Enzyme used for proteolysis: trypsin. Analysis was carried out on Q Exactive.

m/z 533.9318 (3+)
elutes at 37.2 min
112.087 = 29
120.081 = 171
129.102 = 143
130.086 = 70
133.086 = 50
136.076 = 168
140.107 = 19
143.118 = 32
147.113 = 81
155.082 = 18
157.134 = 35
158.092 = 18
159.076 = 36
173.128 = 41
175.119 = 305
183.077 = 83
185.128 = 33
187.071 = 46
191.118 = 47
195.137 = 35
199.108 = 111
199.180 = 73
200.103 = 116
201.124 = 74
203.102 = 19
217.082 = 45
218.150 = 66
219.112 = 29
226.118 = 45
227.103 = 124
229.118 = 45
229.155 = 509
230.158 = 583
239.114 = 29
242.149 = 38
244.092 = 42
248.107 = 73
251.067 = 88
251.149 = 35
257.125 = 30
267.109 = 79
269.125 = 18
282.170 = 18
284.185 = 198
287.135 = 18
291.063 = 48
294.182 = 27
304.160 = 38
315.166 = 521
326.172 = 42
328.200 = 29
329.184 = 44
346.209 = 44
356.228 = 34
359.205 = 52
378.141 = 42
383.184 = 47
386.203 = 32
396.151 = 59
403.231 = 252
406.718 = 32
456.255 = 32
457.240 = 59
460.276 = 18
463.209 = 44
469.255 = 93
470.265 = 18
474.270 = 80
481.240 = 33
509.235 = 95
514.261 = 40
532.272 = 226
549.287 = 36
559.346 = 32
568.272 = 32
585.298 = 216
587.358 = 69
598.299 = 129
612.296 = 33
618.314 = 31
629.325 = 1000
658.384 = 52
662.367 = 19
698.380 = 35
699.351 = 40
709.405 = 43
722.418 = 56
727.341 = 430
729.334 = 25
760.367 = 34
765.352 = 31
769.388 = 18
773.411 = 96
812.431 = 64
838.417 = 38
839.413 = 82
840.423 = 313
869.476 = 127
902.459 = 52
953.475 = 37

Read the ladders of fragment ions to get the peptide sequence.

Precursor m/z 533.9318, charge 3+, neutral mass 1598.774 Da.

y series (read from the C-terminus; start 19.018, water plus a proton):
y1 175.119: +156.101 = R
y2 304.160: +129.041 = E
y3 403.231: +99.071 = V
y4 532.272: +129.041 = E
y5 629.325: +97.053 = P
y6 760.367: +131.042 = M
The gap from the last y ion to the whole peptide (MH+) is 839.41, which corresponds to residues not identified by this step

We read the b series from the N-terminus, starting from a proton (1.007):
b2 219.112: +218.105 = a gap that may be A + F (this step gives no order)
b4 469.255: +250.143 = a gap that may be H + L/I (this step gives no order)
b5 598.299: +129.044 = E
b6 727.341: +129.042 = E
b7 840.423: +113.082 = L/I

So far the sequence reads <gap 218.105><gap 250.143>EELMPEVER, with masses in place of the unread parts. I and L are not distinguished.

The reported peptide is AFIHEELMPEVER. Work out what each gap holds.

AF weighs 218.106, for the gap of 218.105.
IH weighs 250.143, for the gap of 250.143.
Peptide mass: 1598.776 Da (calculated).

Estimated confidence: 99%
Matched peaks: 629.325 y5+ | 315.166 y5++ | 727.341 b6+ | 840.423 b7+ | 175.119 y1+ | 403.231 y3+ | 532.272 y4+ | 120.081 Imm-F | 598.299 b5+ | 227.103 int. PE | 199.108 int. PE-CO | 509.235 int. IHEE | 469.255 b4+ | 267.109 int. HE | 201.124 int. EV-CO | 812.431 a7+ | 396.151 int. HEE | 191.118 a2+ | 229.118 int. EV | 326.172 int. PEV | 378.141 int. HEE-H2O | 514.261 y4-H2O+ | 699.351 a6+ | 304.160 y2+ | 251.149 int. IH | 760.367 y6+ | 612.296 y5-NH3+ | 386.203 y3-NH3+ | 239.114 int. HE-CO | 219.112 b2+ | 112.087 Imm-R-NH3 | 158.092 y1-NH3+ | 287.135 y2-NH3+
Probably mixed in: NKLNDLEDALQQAK, 3+, precursor 533.95. Ions: 147.113 y1+ | 218.150 y2+ | 346.209 y3+ | 356.228 b3+ | 474.270 y4+ | 585.298 b5+ | 658.384 y6+ | 698.380 b6+ | 773.411 y7+ | 902.459 y8+